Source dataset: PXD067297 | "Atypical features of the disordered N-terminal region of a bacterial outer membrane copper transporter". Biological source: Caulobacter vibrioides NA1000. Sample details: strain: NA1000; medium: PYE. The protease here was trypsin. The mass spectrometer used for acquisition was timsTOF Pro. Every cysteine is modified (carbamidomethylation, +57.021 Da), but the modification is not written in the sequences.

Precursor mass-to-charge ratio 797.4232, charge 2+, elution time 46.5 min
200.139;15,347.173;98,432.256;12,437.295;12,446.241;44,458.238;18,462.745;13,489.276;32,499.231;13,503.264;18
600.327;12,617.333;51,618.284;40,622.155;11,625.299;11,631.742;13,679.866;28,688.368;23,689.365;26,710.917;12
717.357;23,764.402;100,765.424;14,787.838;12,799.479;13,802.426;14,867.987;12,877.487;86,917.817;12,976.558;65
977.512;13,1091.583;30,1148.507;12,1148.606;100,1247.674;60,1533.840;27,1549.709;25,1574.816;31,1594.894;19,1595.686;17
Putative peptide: FAQVGDVLFQGSIGR
Confidence: near certain, 99%
PTMs: none
Formula: C72H112N20O21
Calculated monoisotopic mass: 1592.8311 Da
Mass error: +0.5 ppm
Cleavages seen: 10 of 14
Measured neutral mass: 1592.832 Da
Peak identities: b3 (347.173), y4 (432.256), b4 (446.241), y5 (489.276), b5 (503.264), y6 (617.333), b6 (618.284), y13-NH3++ (679.866), y13++ (688.368), a7 (689.365), b7 (717.357), y7 (764.402), y8 (877.487), y9 (976.558), b9 (977.512), y10 (1091.583), y11 (1148.606), y12 (1247.674)